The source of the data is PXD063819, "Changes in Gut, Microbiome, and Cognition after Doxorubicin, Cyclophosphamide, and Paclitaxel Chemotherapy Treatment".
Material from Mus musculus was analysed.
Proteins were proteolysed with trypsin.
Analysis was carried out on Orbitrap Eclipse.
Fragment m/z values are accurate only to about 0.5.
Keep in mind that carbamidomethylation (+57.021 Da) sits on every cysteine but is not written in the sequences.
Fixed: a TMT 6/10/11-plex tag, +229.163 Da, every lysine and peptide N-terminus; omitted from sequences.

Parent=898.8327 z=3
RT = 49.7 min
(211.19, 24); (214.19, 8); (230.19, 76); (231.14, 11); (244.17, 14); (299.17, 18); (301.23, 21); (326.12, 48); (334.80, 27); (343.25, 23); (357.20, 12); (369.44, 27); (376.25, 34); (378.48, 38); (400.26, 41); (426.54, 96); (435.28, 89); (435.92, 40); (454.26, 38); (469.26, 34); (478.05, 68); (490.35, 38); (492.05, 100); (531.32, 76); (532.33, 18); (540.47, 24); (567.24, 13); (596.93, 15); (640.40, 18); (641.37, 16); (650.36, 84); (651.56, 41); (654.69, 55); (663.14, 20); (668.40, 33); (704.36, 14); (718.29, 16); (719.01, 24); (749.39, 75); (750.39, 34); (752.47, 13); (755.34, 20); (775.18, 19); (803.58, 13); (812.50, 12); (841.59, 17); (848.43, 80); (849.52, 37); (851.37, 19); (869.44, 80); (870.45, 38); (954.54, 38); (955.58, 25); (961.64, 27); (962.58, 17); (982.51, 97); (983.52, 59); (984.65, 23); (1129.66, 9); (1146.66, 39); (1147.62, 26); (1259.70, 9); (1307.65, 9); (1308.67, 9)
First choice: AVMHSNIPLDQLGQIVVCNK 0.99
Modified residues: only the fixed ones
Molecular formula: C112[13C]8H202N30[15N]2O33S2
Theoretical neutral mass: 2693.4763 Da
Precursor mass error: +0.0 ppm
Intensity explained: 66%
Cleavages seen: 19 of 19
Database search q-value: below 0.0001
Source protein: Mucin-2 (Muc2, Q80Z19)
Precursor neutral mass: 2693.476 Da
Order not fixed by the main ion series: none
Labelled peaks: b1 at 301.23, b4²⁺ at 334.80, y1 at 376.25, b5²⁺ at 378.48, b2 at 400.26, b6²⁺ at 435.28, y2 at 490.35, b7²⁺ at 492.05, b3 at 531.32, b3 isotope at 532.33, b8²⁺ at 540.47, b9²⁺ at 596.93, a4 at 640.40, y3 at 650.36, y3 isotope at 651.56, b10²⁺ at 654.69, b4 at 668.40, b11²⁺ at 718.29, y4 at 749.39, y4 isotope at 750.39, b5 at 755.34, b12²⁺ at 775.18, b13²⁺ at 803.58, y5 at 848.43, y5 isotope at 849.52, b6-H2O at 851.37, b6 at 869.44, b6 isotope at 870.45, y6 at 961.64, y6 isotope at 962.58, b7 at 982.51, b7 isotope at 983.52, y8-NH3 at 1129.66, y8 at 1146.66, y8 isotope at 1147.62, y9 at 1259.70, b10 at 1307.65